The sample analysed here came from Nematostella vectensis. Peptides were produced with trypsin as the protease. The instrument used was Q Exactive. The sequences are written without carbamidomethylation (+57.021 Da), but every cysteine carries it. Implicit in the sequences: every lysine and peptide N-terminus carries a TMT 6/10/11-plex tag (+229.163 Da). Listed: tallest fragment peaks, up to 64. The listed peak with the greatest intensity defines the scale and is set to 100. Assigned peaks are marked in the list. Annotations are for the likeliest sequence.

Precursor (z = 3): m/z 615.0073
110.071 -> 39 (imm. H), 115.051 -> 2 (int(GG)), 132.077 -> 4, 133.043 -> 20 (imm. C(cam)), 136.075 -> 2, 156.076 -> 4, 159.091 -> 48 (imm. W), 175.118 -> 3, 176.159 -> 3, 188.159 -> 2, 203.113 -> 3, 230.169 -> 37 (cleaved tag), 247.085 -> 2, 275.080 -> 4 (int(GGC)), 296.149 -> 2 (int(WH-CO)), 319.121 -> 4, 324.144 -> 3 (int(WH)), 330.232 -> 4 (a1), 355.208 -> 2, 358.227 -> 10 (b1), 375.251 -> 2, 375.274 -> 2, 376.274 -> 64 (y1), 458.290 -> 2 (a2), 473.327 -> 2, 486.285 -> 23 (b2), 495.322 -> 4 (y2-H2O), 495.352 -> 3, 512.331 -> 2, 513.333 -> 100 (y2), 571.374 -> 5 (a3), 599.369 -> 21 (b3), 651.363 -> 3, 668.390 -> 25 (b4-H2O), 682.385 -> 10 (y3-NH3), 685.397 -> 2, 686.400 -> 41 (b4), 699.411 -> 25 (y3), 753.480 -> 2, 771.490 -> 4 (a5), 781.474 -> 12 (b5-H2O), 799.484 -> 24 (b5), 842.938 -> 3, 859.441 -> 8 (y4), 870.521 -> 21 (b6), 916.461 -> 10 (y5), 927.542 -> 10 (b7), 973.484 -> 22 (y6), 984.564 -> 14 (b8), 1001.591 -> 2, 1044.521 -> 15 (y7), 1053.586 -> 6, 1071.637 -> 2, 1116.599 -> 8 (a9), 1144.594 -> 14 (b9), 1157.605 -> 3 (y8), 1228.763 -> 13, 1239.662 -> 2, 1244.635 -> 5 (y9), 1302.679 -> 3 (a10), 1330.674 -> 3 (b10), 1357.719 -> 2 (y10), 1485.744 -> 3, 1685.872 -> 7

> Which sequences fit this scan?
QQLSLAGGCWHK, probability 99%

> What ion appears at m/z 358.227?
The peak at m/z 358.227 is the ion b1, which here means the first residue (Q), charge 1+.